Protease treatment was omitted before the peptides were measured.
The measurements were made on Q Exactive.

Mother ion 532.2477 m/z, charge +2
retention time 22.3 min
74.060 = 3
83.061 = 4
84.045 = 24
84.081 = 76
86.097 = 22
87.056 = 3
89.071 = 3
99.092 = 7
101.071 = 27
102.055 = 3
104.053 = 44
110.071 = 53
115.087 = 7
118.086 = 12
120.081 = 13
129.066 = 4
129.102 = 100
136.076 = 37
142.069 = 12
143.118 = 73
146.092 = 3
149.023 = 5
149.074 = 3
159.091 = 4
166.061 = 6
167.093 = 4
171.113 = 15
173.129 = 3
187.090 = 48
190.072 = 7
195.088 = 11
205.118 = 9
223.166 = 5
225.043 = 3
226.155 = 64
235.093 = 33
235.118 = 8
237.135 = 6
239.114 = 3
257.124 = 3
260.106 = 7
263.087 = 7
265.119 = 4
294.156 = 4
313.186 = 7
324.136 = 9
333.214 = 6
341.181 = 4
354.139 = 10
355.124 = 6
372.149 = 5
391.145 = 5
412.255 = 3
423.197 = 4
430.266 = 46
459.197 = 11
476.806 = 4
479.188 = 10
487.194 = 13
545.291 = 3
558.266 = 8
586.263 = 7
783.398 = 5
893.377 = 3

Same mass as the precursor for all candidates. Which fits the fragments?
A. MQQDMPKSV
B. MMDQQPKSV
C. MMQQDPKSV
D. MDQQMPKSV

MMQQDPKSV, listed as C. In terms of matched b and y ions, the counts are 5 for A, 5 for B, 7 for C and 4 for D.

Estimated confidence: 0.99
Identified fragments:
ion	m/z
y1	118.09
y2	205.12
y3	333.21
y4	430.27
y5	545.29
b2	263.09
b3	391.15
y4-H2O	412.26
y7-H2O	783.40
a2	235.09
Imm-Q-NH3	84.05
Imm-K-NH3	84.08
Imm-Q	101.07
Imm-M	104.05